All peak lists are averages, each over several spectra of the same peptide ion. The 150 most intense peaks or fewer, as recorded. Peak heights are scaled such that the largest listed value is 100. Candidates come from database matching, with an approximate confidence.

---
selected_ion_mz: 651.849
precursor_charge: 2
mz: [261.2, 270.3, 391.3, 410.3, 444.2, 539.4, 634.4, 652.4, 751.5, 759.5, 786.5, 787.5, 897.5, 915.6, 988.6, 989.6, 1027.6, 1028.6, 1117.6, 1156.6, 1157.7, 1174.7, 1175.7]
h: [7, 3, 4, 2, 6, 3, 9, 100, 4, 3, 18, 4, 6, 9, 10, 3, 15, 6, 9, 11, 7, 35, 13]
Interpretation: KGEETIQQIEK 99%
Calculated mass: 1301.6827 Da
Share of listed intensity explained: 48%
Backbone bonds with an ion: 7 of 10
What each peak is:
444.2: b4
786.5: b7
787.5: b7 iso1
897.5: b8-NH3
988.6: y8
989.6: y8 iso1
1027.6: b9
1028.6: b9 iso1
1117.6: y9
1156.6: b10
1174.7: y10
1175.7: y10 iso1

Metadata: The sample was prepared from Zea mays. Precursors were fragmented using HCD. Fragment tolerance: 0.5 m/z.